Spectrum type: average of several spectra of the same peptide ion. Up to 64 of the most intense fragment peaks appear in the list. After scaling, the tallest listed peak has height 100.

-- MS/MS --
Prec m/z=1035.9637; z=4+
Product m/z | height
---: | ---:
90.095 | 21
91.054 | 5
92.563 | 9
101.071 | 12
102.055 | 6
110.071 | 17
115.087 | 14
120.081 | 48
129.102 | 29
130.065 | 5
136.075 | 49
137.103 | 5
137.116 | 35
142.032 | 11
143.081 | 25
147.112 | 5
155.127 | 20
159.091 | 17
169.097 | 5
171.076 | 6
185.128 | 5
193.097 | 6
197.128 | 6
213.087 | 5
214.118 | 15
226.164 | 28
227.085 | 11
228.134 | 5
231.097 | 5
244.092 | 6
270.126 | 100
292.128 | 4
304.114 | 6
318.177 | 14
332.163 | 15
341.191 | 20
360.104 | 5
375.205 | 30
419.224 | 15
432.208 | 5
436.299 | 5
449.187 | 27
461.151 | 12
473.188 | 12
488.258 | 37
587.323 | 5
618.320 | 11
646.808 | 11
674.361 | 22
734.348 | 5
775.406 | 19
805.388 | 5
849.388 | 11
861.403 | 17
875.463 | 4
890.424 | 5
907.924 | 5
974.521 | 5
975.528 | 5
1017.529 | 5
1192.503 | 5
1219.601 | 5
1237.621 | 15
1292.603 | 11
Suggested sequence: LGFKGETQINSDLTGYGQWEYNFQGN(deam)N(deam)SEGADAQTGNK 20% or LGFKGETQIN(deam)SDLTGYGQWEYNFQGNN(deam)SEGADAQTGNK 15% or LGFKGETQINSDLTGYGQWEYN(deam)FQGNN(deam)SEGADAQTGNK 15%
The site of the modification is ambiguous.
Peak labels for the first candidate:
imm. Y: 136.075
imm. F: 120.081
y1-H2O: 129.102
imm. W: 159.091
y9: 861.403
y4: 419.224
b3: 318.177
imm. Q: 101.071
y6: 618.320
imm. E: 102.055
internal GAD: 244.092
y1: 147.112
b9+i: 975.528
b9: 974.521
y12: 1192.503

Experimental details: The sample material stems from Escherichia coli. The method of fragmentation was HCD.